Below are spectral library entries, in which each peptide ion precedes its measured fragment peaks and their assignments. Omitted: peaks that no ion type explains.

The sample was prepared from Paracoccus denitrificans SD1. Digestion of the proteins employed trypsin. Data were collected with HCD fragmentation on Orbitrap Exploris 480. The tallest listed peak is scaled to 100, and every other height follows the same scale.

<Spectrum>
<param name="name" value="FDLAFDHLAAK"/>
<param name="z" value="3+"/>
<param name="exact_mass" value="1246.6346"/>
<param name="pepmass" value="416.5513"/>
<mz_array>110.072 120.081 129.102 130.086 147.113 157.133 185.128 191.118 201.123 218.150 219.113 229.118 235.107 251.150 253.092 263.102 270.169 289.186 300.155 322.187 327.682 366.177 400.162 401.216 402.270 436.735 471.197 493.276 513.248 539.330 550.794 654.357 801.425 854.453 872.461</mz_array>
<intensity_array>5 100 6 4 7 7 4 8 26 5 1 11 13 1 1 10 2 4 3 3 1 2 2 8 4 11 1 3 2 6 2 7 12 1 12</intensity_array>
<ion>"H immonium" "F immonium" "y1-H2O" "y1-NH3" "y1" "internal LA-CO" "internal LA" "internal AF-CO" "y2-NH3" "y2" "internal AF" "internal DL" "a2" "internal HL" "internal DH" "b2" "y5(2+)" "y3" "internal DLA" "internal HLA" "y6(2+)" "internal DHL" "internal FDH" "y7(2+)" "y4" "y8(2+)" "internal AFDH" "y9(2+)" "internal FDHL" "y5" "y10(2+)" "y6" "y7" "y8-H2O" "y8"</ion>
</Spectrum>
Assignment confidence: confident

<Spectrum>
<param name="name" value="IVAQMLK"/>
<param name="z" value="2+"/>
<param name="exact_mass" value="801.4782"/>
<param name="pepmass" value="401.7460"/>
<mz_array>72.081 84.081 86.097 101.072 104.053 129.102 130.086 147.113 185.165 200.103 213.159 260.197 299.173 331.144 391.235 519.295 590.334 689.401</mz_array>
<intensity_array>32 6 100 1 3 8 3 4 28 7 7 4 1 7 3 1 21 9</intensity_array>
<ion>"V immonium" "K-NH3 immonium" "L/I immonium" "Q immonium" "M immonium" "y1-H2O" "y1-NH3" "y1" "a2" "internal AQ" "b2" "y2" "internal VAQ" "internal AQM" "y3" "y4" "y5" "y6"</ion>
</Spectrum>
Assignment confidence: confident

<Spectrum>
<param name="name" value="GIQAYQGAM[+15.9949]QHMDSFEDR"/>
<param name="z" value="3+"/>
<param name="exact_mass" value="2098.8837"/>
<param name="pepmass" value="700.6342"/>
<mz_array>171.113 172.107 175.119 200.103 290.146 292.128 299.171 363.165 370.208 420.186 518.712 573.736 574.229 624.260 653.288 656.257 688.285 691.773 720.286 752.317 768.314 775.309 775.804 784.315 833.849 865.847 869.365 899.356 901.365 956.884 965.394 1036.416 1164.477 1247.510 1375.559 1439.557</mz_array>
<intensity_array>46 17 52 27 36 21 87 17 41 10 12 11 12 8 43 21 45 15 100 9 38 24 82 28 44 69 31 52 55 33 15 47 17 10 13 14</intensity_array>
<ion>"b2" "internal QA-CO" "y1" "internal QA" "y2" "internal YQ" "b3" "internal QAY" "b4" "internal AYQG" "y8(2+)" "y9-H2O(2+)" "y9-NH3(2+)" "y10-CH4SO(2+)" "y5" "y10(2+)" "y12-CH4SO(2+)" "y11(2+)" "y12(2+)" "y13-CH4SO(2+)" "y6" "y13-H2O(2+)" "y13-NH3(2+)" "y13(2+)" "y14-CH4SO(2+)" "y14(2+)" "y15-CH4SO(2+)" "y7" "y15(2+)" "y16-NH3(2+)" "y16(2+)" "y8" "y9" "y10-CH4SO" "y12-CH4SO" "y12"</ion>
</Spectrum>
Assignment confidence: confident

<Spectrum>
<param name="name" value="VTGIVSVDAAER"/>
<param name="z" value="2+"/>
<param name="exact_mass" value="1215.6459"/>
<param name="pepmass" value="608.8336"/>
<mz_array>86.097 173.129 175.119 183.113 201.123 240.134 258.145 272.160 343.234 371.229 446.234 561.262 660.333 747.362 846.431 959.515 1016.536</mz_array>
<intensity_array>62 34 24 7 37 42 33 17 39 25 24 18 16 88 100 6 53</intensity_array>
<ion>"L/I immonium" "a2" "y1" "b2-H2O" "b2" "b3-H2O" "b3" "internal TGI" "a4" "b4" "y4" "y5" "y6" "y7" "y8" "y9" "y10"</ion>
</Spectrum>
Assignment confidence: probable